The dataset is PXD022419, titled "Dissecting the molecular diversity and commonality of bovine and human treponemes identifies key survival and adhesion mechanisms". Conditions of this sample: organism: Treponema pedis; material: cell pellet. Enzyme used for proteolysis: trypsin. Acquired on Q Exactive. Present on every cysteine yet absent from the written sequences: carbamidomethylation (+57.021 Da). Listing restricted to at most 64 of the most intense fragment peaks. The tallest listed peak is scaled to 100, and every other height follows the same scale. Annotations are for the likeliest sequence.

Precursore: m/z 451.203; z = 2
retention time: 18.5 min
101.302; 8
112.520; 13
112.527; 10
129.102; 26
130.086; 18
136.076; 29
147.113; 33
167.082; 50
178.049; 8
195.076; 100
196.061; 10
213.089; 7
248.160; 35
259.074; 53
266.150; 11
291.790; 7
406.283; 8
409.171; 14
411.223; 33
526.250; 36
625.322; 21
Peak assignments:
b2-H2O	259.074
y4	526.250
y2	248.160
y1	147.113
y3	411.223
imm(Y)	136.076
y1-H2O	129.102
y5	625.322
y1-NH3	130.086
ID: EM(+15.99)VDYTK (prob. 0.99)
Chemical formula: C38H60N8O15S | Theoretical neutral mass: 900.3899 Da | Cleavages seen: 5 of 6 | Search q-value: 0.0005